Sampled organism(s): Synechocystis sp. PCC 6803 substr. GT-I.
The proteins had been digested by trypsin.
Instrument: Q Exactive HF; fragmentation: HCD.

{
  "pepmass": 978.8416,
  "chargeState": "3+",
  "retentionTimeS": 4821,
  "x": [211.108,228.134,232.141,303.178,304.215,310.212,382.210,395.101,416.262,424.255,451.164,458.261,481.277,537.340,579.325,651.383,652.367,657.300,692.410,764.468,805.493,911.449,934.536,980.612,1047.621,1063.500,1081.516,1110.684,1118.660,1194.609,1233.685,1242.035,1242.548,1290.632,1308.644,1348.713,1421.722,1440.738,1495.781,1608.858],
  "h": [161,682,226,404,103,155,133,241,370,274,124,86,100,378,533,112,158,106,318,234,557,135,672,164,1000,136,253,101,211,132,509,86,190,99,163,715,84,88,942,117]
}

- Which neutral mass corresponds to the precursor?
  The value is 2933.503 Da, the product of (m/z − 1.00728) and 3.

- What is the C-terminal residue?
  R, arginine.

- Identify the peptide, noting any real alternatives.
  VQPVINIDGSDSTIFDN(+0.98)ALELLYLAGR 99%

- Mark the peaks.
  211.108 [b2-NH3], 228.134 [b2], 232.141 [y2], 303.178 [y3], 310.212 [internal PVI], 416.262 [y4], 424.255 [b4], 537.340 [b5], 579.325 [y5], 651.383 [b6], 652.367 [internal PVINID], 692.410 [y6], 764.468 [b7], 805.493 [y7], 934.536 [y8], 1047.621 [y9], 1118.660 [y10], 1233.685 [y11], 1308.644 [b13-H2O], 1348.713 [y12], 1421.722 [b14-H2O], 1495.781 [y13], 1608.858 [y14]

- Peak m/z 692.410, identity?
  What appears at m/z 692.410 is y6, namely the last 6 residues (LYLAGR), charge 1+.

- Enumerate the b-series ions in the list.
  b2, b4, b5, b6 and b7.

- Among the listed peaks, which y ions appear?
  y2, y3, y4, y5, y6, y7, y8, y9, y10, y11, y12, y13 and y14.

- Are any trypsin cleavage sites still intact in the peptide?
  No.